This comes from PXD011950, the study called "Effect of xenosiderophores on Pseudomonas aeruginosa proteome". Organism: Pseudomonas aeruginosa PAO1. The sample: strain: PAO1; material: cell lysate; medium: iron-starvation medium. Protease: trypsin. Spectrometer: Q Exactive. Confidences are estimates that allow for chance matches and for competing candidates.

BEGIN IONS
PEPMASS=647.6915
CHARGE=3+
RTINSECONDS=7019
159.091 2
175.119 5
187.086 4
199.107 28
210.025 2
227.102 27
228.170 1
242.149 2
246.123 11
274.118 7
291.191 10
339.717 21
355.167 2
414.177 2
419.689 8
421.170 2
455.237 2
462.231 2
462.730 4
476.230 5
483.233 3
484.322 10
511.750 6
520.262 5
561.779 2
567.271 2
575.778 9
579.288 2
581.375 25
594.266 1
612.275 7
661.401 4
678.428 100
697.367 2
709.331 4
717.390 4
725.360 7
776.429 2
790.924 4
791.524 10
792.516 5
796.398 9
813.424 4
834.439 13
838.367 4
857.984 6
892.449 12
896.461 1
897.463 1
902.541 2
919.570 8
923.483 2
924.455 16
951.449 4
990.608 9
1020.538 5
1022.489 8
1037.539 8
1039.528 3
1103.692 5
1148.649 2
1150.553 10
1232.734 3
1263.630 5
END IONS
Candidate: PEPTFHELAQLPPPVLR (99%)
Molecular formula: C91H141N23O24 | Theoretical neutral mass: 1940.0520 Da | Bonds covered: 10 of 16 | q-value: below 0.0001 | Taxon: Pseudomonas aeruginosa
Peak assignments:
| m/z | ion |
|---|---|
| 678.428 | y(6) |
| 199.107 | a(2) |
| 227.102 | b(2) |
| 581.375 | y(5) |
| 339.717 | y(6)^2 |
| 484.322 | y(4) |
| 291.191 | y(5)^2 |
| 1150.553 | b(10) |
| 575.778 | b(10)^2 |
| 990.608 | y(9) |
| 1022.489 | b(9) |
| 419.689 | b(7)^2 |
| 919.570 | y(8) |
| 612.275 | int. PTFHE |
| 725.360 | int. PTFHEL |
| 511.750 | b(9)^2 |
| 857.984 | y(15)^2 |
| 175.119 | y(1) |
| 476.230 | b(8)^2 |
| 1263.630 | b(11) |
| 1103.692 | y(10) |
| 661.401 | y(6)-NH3 |
| 951.449 | b(8) |
| 709.331 | b(6) |
| 838.367 | b(7) |
| 1232.734 | y(11) |
| 483.233 | int. PTFH |
| 355.167 | b(6)^2 |
| 902.541 | y(8)-NH3 |
| 567.271 | b(10)-NH3^2 |
| 414.177 | int. FHE |
| 242.149 | int. QL |